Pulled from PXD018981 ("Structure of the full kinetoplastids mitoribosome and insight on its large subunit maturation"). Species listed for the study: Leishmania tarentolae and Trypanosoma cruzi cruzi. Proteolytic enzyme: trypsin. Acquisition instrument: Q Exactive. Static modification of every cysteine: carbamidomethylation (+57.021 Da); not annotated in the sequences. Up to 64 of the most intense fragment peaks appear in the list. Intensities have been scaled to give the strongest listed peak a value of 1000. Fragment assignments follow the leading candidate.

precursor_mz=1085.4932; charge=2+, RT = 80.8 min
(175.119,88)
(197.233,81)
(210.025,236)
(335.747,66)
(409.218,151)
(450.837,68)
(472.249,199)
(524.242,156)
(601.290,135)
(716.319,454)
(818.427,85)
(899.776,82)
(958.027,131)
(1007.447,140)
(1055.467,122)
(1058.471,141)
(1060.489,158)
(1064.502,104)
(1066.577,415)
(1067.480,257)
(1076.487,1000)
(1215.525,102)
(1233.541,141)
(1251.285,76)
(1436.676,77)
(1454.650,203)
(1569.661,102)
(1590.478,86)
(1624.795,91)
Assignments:
175.119 y1 +R
409.218 y3 +YA
524.242 y4 +D
1454.650 y13
1007.447 y18^2
472.249 b4
601.290 b5 +E
716.319 b6 +N[+0.9840]
1233.541 b11
1436.676 y13-H2O
1215.525 b11-H2O
1076.487 precursor-H2O^2
Best match: RSLDEN[+0.9840]GFPTDARADDYAR
Probability correct: 90%
Alternative assignments: nothing close
Calculated mass: 2168.9723 Da | Precursor error: -0.2 ppm | Intensity explained: 55% | Bonds covered: 8 of 18 | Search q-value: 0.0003 | Precursor neutral mass: 2168.972 Da | Residues the ladder does not order: S2-D4, G7-D11, A12-D15, Y17-A18